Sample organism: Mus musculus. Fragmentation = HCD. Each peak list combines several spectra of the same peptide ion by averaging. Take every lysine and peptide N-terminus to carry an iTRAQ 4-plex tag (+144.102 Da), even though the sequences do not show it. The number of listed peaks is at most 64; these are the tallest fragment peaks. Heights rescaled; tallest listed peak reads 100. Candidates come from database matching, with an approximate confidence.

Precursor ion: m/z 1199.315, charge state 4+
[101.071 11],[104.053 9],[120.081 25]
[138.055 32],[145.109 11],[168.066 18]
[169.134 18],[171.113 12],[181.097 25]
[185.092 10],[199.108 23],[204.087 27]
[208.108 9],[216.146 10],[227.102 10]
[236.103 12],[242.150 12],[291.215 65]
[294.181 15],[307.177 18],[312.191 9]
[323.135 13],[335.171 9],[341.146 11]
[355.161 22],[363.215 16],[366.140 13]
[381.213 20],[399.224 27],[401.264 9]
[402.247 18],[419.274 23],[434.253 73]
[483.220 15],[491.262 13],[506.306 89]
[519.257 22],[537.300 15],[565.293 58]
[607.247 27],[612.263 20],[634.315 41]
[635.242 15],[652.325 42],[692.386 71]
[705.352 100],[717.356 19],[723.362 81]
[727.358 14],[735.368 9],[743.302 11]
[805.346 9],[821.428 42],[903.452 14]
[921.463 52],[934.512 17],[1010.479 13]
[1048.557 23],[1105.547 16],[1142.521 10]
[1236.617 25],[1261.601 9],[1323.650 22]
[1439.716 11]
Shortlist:
- AFAMSAPTPSSS(+79.97)PVPTLSPEQQEMLQAFSTQSGMNLEWSQK [tentative, 50%]
- AFAMSAPTPSSSPVPTLS(+79.97)PEQQEMLQAFSTQSGMNLEWSQK [doubtful, 20%]
- AFAMSAPTPSS(+79.97)SPVPTLSPEQQEMLQAFSTQSGMNLEWSQK [doubtful, 10%]
The site of the modification is ambiguous.
Peaks accounted for under the best match:
- 291.215: y1
- 419.274: y2
- 506.306: y3
- 692.386: y4
- 821.428: y5
- 934.512: y6
- 1048.557: y7
- 1236.617: y9
- 1323.650: y10
- 216.146: b1
- 363.215: b2
- 434.253: b3
- 565.293: b4
- 652.325: b5
- 723.362: b6
- 921.463: b8
- 1105.547: b10
- 401.264: y2-H2O
- 402.247: y2-NH3
- 717.356: y11-H2O^2
- 634.315: b5-H2O
- 705.352: b6-H2O
- 903.452: b8-H2O
- 1261.601: b12-H3PO4
- 537.300: a4
- 171.113: int. PT-CO
- 181.097: int. PT-H2O
- 185.092: int. PS
- 199.108: int. PT
- 227.102: int. PE
- 242.150: int. LQ
- 294.181: int. PVP
- 312.191: int. PTL
- 355.161: int. PEQ
- 399.224: int. PTLS
- 483.220: int. PEQQ
- 612.263: int. PEQQE
- 635.242: int. PSSS(+79.97)PV
- 743.302: int. PEQQEM
- 101.071: immonium Q
- 104.053: immonium M
- 120.081: immonium F
- 145.109: intact tag